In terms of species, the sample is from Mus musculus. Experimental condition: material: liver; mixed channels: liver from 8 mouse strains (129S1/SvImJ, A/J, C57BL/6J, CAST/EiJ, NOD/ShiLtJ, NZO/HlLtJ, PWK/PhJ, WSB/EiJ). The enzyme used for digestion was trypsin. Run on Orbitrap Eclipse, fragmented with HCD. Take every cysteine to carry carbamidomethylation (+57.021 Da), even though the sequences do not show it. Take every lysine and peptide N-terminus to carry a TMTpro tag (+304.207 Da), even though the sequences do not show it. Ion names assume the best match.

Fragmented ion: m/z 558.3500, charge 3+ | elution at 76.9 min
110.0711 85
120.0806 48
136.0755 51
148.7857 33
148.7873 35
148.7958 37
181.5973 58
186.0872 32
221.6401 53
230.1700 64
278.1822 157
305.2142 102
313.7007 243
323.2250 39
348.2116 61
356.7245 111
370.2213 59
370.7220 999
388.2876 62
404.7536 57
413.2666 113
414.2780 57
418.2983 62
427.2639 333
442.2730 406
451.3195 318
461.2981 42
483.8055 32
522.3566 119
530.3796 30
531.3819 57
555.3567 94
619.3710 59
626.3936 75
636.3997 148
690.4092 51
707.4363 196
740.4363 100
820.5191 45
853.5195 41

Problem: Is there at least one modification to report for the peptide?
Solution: No reportable modification.

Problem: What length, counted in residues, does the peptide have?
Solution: The peptide has 10 residues.

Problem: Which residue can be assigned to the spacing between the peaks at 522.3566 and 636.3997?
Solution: The distance between the peaks is 114.0431, which fits the residue mass of asparagine (N), 114.0429.

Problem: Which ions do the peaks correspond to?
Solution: y1 (451.3195); y2 (522.3566); y3 (636.3997); y4 (707.4363); y5 (820.5191); b1 (442.2730); b1++ (221.6401); b2 (555.3567); b2++ (278.1822); b3 (626.3936); b3++ (313.7007); b4 (740.4363); b4++ (370.7220); b5 (853.5195); b5++ (427.2639); b6++ (483.8055); y3-NH3 (619.3710); y4-NH3 (690.4092); a1 (414.2780); internal AN (186.0872); immonium H (110.0711); cleaved tag (305.2142)

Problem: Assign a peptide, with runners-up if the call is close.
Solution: HIANLLANAK
Reliability: secure

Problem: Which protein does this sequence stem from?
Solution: NAD-capped RNA hydrolase NUDT12 (Nudt12, Q9DCN1), residues 93 to 102.

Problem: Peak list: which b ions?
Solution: b1, b2, b3, b4, b5 and b6.

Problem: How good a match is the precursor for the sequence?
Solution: Theory gives m/z 558.3500; the error is then 0.0 ppm.